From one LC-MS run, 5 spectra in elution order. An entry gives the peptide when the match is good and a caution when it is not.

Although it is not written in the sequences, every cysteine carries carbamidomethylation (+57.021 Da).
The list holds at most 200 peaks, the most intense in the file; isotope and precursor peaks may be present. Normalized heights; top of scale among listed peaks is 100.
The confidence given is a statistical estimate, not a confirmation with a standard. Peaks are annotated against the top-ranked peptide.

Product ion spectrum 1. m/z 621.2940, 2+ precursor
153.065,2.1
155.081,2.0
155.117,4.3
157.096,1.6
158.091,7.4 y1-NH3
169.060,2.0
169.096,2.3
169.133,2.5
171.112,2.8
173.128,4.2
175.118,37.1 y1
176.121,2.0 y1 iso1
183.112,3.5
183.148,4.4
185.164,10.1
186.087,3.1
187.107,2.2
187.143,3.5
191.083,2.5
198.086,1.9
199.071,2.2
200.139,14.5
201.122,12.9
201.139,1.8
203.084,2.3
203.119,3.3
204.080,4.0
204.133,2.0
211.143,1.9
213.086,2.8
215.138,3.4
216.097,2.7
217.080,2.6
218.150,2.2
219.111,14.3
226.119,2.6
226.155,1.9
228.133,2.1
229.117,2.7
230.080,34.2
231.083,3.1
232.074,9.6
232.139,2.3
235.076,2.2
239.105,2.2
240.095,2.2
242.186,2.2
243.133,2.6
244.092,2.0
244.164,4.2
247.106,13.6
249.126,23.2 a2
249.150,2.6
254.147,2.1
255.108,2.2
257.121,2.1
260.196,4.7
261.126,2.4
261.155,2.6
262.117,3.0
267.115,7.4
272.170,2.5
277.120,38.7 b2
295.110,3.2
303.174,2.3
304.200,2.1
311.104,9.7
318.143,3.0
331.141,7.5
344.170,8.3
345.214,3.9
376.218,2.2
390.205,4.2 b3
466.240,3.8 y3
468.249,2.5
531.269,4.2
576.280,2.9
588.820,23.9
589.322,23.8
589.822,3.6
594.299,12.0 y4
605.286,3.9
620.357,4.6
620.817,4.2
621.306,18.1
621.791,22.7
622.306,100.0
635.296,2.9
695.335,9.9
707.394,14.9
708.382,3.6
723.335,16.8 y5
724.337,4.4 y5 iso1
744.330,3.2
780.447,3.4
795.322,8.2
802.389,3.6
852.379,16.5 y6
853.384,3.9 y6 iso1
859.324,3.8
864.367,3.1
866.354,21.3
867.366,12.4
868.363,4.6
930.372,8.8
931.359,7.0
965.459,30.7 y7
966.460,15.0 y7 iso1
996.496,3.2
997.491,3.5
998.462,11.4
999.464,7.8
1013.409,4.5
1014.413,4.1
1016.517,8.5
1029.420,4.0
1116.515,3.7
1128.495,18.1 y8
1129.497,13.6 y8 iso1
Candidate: IM(diox)LEEQQYR
Match confidence: probable, 90%

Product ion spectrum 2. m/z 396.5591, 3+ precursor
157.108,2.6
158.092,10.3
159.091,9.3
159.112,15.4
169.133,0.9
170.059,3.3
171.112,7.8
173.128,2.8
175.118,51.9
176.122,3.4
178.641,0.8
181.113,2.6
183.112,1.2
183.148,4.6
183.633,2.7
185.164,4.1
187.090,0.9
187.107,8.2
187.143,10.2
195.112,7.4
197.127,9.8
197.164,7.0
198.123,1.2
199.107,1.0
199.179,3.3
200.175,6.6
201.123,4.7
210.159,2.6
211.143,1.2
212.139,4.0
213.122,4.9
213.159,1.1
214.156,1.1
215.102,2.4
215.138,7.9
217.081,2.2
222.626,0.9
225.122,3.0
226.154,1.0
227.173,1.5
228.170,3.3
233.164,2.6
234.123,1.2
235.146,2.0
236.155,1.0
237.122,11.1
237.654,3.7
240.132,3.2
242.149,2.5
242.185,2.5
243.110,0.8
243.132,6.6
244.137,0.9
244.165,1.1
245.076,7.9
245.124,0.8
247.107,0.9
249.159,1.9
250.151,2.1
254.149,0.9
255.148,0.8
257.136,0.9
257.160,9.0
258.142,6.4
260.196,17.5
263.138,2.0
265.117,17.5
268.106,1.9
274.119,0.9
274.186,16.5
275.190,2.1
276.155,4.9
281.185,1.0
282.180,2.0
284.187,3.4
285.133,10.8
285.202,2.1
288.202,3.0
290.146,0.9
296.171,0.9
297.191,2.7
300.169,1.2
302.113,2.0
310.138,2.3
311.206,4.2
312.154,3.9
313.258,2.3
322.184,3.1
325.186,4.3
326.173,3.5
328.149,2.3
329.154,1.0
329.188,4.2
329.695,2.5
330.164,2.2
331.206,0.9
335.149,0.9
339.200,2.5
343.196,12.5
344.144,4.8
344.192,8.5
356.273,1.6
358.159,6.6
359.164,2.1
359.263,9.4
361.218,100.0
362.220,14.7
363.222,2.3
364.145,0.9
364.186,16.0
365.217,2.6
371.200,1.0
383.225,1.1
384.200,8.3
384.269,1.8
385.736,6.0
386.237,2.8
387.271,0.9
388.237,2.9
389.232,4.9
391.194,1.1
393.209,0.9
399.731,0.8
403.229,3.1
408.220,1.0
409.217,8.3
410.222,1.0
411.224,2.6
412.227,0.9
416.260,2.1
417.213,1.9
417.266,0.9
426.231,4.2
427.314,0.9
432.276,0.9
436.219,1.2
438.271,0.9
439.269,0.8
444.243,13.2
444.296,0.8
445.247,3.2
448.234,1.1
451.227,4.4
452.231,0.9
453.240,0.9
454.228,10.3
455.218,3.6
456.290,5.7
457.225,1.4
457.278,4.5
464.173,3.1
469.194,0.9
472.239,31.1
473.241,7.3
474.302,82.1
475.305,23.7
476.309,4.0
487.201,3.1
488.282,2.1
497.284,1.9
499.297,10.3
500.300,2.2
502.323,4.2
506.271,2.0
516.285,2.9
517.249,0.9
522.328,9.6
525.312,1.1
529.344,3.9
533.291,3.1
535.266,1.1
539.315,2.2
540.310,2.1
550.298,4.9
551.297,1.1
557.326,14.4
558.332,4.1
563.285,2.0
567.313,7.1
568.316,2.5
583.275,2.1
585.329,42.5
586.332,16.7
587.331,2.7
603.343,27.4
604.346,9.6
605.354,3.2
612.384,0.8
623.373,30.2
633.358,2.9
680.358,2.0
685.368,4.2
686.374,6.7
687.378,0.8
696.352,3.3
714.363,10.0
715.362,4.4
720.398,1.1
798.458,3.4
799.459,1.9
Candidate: no confident match

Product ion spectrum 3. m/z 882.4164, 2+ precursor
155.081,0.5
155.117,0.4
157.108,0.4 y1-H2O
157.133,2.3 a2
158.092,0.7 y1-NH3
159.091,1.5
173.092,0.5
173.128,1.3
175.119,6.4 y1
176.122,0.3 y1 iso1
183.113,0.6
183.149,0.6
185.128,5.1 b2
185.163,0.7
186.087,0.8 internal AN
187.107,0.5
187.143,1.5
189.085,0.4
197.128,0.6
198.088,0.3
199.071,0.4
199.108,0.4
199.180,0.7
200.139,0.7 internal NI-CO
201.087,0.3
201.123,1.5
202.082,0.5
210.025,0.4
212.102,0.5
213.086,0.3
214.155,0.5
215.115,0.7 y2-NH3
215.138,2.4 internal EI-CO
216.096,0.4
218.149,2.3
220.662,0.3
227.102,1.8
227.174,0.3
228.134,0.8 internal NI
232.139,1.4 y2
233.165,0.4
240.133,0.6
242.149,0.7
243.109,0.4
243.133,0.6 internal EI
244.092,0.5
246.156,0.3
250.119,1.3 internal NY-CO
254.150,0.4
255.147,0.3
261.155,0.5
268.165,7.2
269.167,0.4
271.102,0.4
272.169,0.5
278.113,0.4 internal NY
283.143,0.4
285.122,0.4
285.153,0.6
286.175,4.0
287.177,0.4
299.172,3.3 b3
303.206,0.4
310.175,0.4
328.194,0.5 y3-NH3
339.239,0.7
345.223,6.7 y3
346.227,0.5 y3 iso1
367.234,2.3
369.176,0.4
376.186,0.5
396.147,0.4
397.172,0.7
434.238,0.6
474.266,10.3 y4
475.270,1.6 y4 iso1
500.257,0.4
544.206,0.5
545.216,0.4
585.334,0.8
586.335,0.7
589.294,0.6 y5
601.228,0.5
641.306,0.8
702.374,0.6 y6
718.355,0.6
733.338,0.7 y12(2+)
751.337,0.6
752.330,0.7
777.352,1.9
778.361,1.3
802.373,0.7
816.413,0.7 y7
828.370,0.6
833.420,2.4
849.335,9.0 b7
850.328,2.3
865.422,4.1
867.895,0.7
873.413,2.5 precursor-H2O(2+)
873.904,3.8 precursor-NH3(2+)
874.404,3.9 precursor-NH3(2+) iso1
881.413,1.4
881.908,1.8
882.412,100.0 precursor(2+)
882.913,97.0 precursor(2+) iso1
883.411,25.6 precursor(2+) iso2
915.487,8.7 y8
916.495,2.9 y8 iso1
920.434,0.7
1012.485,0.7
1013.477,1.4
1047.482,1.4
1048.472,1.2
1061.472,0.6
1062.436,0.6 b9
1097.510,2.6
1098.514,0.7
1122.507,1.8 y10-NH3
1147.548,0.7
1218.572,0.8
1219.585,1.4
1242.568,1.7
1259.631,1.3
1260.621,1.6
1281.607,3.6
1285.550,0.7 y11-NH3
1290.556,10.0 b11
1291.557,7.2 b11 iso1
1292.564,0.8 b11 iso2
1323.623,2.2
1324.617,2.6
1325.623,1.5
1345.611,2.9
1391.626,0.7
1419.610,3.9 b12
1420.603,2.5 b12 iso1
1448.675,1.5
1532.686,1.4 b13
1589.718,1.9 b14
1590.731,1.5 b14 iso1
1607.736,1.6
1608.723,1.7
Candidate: LANYYSDVNIDEIGR and a sodium ion in place of a proton (+21.982 Da), position not fixed by the fragments
Match confidence: probable, 90%

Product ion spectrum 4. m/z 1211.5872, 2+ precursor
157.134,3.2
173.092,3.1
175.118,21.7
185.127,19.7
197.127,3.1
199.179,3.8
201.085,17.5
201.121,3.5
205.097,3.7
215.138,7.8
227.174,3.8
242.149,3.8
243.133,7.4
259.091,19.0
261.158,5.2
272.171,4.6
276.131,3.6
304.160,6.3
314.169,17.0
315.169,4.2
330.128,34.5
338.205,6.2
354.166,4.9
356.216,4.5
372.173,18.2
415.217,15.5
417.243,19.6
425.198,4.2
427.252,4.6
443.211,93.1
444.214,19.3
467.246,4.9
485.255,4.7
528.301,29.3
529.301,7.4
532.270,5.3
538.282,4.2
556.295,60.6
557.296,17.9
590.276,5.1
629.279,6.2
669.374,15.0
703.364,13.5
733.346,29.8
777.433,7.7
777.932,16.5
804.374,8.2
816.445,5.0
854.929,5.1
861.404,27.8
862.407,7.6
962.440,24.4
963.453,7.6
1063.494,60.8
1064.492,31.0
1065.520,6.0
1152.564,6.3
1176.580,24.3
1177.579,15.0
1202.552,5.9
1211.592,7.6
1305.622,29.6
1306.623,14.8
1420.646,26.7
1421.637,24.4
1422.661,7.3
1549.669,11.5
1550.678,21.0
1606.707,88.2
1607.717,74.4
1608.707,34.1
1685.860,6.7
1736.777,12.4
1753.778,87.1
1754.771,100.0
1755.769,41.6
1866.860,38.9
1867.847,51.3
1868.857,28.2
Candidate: not identified

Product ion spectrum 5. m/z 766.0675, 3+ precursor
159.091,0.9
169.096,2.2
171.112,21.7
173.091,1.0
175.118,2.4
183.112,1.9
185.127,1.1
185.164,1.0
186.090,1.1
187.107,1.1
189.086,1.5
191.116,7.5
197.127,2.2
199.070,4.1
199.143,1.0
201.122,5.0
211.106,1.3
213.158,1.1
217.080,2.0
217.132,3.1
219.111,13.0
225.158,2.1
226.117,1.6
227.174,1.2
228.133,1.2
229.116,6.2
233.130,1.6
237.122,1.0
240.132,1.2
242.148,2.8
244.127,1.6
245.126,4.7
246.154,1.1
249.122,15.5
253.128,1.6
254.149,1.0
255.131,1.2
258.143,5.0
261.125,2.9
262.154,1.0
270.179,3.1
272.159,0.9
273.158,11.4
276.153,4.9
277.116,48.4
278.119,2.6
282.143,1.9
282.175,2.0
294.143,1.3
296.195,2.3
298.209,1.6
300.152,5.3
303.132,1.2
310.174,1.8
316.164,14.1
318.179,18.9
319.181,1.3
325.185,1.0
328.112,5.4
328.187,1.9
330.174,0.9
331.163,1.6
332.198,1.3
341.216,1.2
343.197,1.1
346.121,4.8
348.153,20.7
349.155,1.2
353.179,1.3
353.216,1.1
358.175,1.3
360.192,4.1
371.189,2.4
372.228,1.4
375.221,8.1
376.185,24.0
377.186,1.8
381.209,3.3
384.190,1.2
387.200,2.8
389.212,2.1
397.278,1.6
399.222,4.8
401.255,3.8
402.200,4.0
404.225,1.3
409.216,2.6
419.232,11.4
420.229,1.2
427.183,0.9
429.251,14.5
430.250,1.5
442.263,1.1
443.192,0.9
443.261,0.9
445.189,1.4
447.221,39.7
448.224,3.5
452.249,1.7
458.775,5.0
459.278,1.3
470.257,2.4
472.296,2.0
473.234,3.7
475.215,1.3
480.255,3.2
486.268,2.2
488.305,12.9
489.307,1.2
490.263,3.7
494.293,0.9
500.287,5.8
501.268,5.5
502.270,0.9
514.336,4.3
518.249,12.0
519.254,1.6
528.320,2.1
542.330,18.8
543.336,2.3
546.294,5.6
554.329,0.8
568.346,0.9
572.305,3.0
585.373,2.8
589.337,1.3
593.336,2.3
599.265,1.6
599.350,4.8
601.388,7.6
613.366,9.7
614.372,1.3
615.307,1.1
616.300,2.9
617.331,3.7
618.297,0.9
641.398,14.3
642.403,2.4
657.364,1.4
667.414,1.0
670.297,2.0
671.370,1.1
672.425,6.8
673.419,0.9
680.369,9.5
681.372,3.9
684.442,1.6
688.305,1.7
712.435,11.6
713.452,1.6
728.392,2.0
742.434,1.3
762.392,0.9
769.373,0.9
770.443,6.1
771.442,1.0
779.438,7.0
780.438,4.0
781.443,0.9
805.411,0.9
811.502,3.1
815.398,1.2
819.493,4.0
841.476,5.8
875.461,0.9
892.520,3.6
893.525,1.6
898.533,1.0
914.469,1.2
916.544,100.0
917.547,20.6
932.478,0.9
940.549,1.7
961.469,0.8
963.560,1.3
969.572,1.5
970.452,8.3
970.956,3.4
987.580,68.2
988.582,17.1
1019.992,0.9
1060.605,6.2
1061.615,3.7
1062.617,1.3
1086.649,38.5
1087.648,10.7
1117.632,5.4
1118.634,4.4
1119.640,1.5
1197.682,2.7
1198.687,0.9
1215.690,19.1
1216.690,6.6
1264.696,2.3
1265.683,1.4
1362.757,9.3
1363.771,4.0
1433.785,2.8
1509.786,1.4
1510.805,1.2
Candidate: no reliable match

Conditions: The proteins underwent trypsin digestion. Instrument of acquisition: Q Exactive.